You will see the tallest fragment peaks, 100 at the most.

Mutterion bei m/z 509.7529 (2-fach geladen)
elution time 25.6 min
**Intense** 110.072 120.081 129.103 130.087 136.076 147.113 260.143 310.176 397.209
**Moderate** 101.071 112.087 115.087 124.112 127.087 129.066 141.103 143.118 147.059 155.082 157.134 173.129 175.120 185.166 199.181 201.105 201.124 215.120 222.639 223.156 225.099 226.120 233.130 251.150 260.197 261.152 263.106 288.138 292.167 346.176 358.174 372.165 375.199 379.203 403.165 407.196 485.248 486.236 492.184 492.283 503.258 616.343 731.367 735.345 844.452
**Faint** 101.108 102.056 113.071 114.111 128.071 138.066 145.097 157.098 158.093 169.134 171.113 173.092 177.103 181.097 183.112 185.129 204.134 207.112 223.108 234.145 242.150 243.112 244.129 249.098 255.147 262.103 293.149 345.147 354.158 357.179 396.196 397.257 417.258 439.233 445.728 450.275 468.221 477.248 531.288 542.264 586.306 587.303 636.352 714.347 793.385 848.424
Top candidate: (+43.01)-MLDLQNNK
Assignment confidence: confident, 99%
Mods: carbamylation on the N-terminus
Calculated monoisotopic mass: 1017.4913 Da
Explained intensity: 37%
Source protein: Asporin (ASPN, Q9BXN1)
Protein's organism: Homo sapiens
Neutral mass: 1017.491 Da
Order taken from the database: none
Fragment ions:
immonium Q: 101.071
immonium K: 101.108
y1-H2O+: 129.103
y1-NH3+: 130.087
a1+: 147.059
y1+: 147.113
y2-NH3+: 244.129
a2+: 260.143
b2+: 288.138
y6-H2O++: 357.179
y3-NH3+: 358.174
y3+: 375.199
b3+: 403.165
y4-H2O+: 485.248
y4-NH3+: 486.236
y4+: 503.258
y5+: 616.343
y6-NH3+: 714.347
y6+: 731.367
y7+: 844.452

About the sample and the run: The sample was taken from Homo sapiens. The sample: material: liver tissue; method: LC-MS/MS, Q Exactive HF. Proteins were subjected to digestion with trypsin. Spectra were acquired by HCD fragmentation.